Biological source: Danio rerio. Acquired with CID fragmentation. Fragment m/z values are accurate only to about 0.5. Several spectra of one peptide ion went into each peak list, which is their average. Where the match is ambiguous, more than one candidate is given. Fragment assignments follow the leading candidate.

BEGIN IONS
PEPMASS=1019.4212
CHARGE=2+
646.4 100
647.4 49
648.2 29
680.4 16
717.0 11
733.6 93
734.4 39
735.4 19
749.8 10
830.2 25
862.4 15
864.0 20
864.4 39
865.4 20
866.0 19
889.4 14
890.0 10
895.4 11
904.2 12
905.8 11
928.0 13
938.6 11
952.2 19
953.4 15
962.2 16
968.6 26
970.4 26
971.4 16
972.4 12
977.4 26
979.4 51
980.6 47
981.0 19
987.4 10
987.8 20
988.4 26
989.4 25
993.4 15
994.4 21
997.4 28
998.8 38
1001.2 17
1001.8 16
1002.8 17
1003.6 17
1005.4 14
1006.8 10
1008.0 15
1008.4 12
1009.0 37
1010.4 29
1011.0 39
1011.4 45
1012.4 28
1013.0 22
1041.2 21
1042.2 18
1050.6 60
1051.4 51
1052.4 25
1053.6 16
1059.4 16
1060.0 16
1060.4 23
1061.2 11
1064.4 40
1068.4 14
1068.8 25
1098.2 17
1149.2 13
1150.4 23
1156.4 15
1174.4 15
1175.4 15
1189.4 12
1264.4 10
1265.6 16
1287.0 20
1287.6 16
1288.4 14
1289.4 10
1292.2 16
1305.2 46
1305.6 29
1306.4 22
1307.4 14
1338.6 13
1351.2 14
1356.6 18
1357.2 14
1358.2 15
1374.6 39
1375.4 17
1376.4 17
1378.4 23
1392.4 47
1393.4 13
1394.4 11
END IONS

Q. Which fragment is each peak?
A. y5 = 646.4, y6 +S = 733.6, y7 +M = 864.4, y8 +D = 979.4, y9 +A = 1050.6, b7 = 889.4, b8 +V = 988.4, b9 +A = 1059.4, b10 +D = 1174.4, b11 +M = 1305.6, b12 +S = 1392.4, b8-H2O = 970.4, b10-H2O = 1156.4, precursor-H2O^2 = 1010.4, y5 iso1 = 647.4, y6 iso1 = 734.4, y7 iso1 = 865.4, b8-H2O iso1 = 971.4, b11 iso1 = 1306.4, b12 iso1 = 1393.4

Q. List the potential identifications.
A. SYEC[Carbamidomethyl]M[Oxidation]SDVADMSPFLNR
How sure: firm

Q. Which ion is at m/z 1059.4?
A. That peak, m/z 1059.4, is b9: the first 9 residues (SYECMSDVA), charge 1+.

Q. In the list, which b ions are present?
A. b7, b8, b9, b10, b11 and b12.

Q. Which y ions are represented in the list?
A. y5, y6, y7, y8 and y9.

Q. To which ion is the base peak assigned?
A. The signal at m/z 646.4 corresponds to y5, namely the last 5 residues (PFLNR), charge 1+.